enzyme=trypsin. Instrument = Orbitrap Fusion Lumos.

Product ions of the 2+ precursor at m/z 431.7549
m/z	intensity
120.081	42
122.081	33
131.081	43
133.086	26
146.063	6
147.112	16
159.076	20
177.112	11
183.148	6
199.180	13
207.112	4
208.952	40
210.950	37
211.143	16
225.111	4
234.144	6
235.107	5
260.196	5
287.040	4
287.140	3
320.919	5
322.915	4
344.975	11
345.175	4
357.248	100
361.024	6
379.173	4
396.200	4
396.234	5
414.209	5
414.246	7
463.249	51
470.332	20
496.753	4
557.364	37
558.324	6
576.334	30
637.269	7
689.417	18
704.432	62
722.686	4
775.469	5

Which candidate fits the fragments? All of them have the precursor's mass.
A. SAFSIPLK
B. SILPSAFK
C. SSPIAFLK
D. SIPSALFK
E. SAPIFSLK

Which one? A, SAFSIPLK. Number of matched b and y ions: 8 for A, 2 for B, 3 for C, 2 for D and 5 for E.

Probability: 0.99
Assigned peaks:
147.112	y1 +K
260.196	y2 +L
357.248	y3 +P
470.332	y4 +I
557.364	y5 +S
704.432	y6 +F
775.469	y7 +A
159.076	b2 +SA
131.081	a2
183.148	internal IP-CO
207.112	internal FS-CO
211.143	internal IP
235.107	internal FS
120.081	immonium F